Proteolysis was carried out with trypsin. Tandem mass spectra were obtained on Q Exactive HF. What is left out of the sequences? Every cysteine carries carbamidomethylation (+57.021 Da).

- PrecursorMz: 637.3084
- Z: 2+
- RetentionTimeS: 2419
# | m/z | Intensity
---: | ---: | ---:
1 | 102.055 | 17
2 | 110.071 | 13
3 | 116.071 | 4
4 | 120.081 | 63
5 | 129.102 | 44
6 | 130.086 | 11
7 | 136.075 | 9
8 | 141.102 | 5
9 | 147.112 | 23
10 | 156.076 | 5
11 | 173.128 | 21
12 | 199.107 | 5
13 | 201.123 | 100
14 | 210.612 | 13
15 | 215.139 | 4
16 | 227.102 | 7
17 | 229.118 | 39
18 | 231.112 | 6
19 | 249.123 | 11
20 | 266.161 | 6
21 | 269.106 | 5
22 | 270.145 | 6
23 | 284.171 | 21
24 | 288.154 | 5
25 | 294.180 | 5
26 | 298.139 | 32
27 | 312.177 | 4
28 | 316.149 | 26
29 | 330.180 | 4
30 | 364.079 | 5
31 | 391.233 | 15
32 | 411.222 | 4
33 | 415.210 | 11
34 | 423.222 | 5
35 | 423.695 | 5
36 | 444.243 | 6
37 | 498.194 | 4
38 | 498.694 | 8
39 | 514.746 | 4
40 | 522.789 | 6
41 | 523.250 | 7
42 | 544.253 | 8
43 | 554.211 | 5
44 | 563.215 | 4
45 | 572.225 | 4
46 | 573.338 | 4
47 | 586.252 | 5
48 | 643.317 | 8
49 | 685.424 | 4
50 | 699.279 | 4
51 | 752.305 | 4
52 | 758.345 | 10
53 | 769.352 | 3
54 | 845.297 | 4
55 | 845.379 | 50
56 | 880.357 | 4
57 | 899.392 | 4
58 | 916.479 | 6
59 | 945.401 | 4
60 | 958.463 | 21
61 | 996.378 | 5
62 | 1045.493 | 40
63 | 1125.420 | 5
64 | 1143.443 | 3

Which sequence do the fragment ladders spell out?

Converting the precursor at m/z 637.3084 (2+) to neutral mass gives 1272.602 Da.

The y series goes from the C-terminus, and its starting value is water plus a proton (19.018):
y1 147.112: +128.094 = K
y2 284.171: +137.059 = H
y3 415.210: +131.039 = M
y4 544.253: +129.043 = E
y5 643.317: +99.064 = V
y6 758.345: +115.028 = D
y7 845.379: +87.034 = S
y8 958.463: +113.084 = L/I
y9 1045.493: +87.030 = S
Subtract the last y ion from the whole peptide (MH+): 228.12 = a gap that fits D + L/I, or E + V (order open)

b ladder, read from the N-terminal end, beginning with a proton (1.007):
b2 229.118: +228.111 = a gap that fits D + L/I, or E + V, or M + P (order open)
b3 316.149: +87.031 = S

Reading, N- to C-terminus: (228.111 Da)SLSDVEMHK (unresolved stretches are given as masses). Mass does not tell L from I, so L stands for either.

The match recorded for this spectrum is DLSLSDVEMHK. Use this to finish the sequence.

DL accounts for the 228.111 gap (calc. 228.111).
The whole peptide comes to 1272.602 Da, against 1272.602 measured.

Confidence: almost certain
Peak assignments: 102.055 -> immonium E; 110.071 -> immonium H; 129.102 -> y1-18; 130.086 -> y1-17; 147.112 -> y1; 201.123 -> a2; 229.118 -> b2; 266.161 -> y2-18; 269.106 -> MH internal; 284.171 -> y2; 288.154 -> a3; 298.139 -> b3-18; 316.149 -> b3; 411.222 -> b4-18; 415.210 -> y3; 523.250 -> y9^2; 544.253 -> y4; 643.317 -> y5; 758.345 -> y6; 845.379 -> y7; 958.463 -> y8; 1045.493 -> y9